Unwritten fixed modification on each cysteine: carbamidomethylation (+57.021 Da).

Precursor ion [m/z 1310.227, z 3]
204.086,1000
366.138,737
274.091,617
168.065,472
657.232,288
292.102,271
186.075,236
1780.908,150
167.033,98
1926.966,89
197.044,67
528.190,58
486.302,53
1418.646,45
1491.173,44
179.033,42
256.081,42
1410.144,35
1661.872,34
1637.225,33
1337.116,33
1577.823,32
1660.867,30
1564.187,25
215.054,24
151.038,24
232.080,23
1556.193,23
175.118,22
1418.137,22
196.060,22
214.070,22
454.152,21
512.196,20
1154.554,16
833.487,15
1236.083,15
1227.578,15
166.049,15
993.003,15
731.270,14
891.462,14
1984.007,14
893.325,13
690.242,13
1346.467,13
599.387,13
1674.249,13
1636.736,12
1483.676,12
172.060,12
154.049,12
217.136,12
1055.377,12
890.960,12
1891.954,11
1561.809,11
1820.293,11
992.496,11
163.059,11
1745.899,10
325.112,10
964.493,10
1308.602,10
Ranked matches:
1. MIEN(HexNAc4Hex5Fuc1NeuAc2)GSLSFLPTLR (0.90)
Modifications: an N-glycan of composition HexNAc4Hex5Fuc1NeuAc2 on N4
Chemical formula: C160H262N24O86S
Calculated mass: 3927.6587 Da
Bonds covered: 4 of 13
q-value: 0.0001
Observed mass: 3927.659 Da
Peaks accounted for: 168.065 is HexNAc-2H2O; 175.118 is y1; 186.075 is HexNAc-H2O; 204.086 is HexNAc; 217.136 is a2; 274.091 is NeuAc-H2O; 292.102 is NeuAc; 366.138 is HexHexNAc; 486.302 is y4; 512.196 is HexHexNAcFuc; 528.190 is Hex2HexNAc; 599.387 is y5; 657.232 is HexHexNAcNeuAc; 833.487 is y7; 890.960 is Y1^2; 891.462 is Y1^2 M+1; 992.496 is Y2^2; 993.003 is Y2^2 M+1; 1154.554 is Y4^2; 1577.823 is Y0; 1780.908 is Y1; 1926.966 is Y1+Fuc; 1984.007 is Y2

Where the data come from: Digestion enzyme: trypsin. Ion dissociation was performed by HCD.